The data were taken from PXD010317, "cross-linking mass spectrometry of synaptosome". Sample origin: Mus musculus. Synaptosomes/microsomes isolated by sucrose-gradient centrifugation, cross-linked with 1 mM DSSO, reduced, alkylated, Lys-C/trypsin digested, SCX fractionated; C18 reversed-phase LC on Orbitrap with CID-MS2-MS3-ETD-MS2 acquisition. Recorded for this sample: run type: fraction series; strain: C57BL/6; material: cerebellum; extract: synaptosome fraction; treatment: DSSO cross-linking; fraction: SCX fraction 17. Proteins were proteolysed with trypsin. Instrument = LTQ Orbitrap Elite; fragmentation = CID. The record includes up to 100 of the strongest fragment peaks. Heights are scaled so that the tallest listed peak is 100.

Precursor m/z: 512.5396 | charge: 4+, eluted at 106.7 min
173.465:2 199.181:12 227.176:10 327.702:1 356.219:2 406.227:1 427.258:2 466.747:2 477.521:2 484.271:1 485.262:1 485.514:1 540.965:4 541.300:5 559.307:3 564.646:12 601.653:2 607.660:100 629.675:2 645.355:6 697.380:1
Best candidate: LLEAARPSAVLDLVHSAER
ID confidence: fairly high
Elemental formula: C89H151N27O28 | Calculated monoisotopic mass: 2046.1222 Da | Explained intensity: 91% | Bonds covered: 6 of 18 | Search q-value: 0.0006 | Residues whose order the peaks leave open: A5-R6, P7-D12, L13-R19
Ion assignments:
* 199.181 = a2
* 227.176 = b2
* 327.702 = b6^2+
* 356.219 = b3
* 406.227 = y7^2+
* 427.258 = b4
* 484.271 = y18^4+
* 540.965 = y15^3+
* 541.300 = y15^3+ isotope
* 564.646 = y16^3+
* 607.660 = y17^3+
* 645.355 = y18^3+
* 697.380 = y13^2+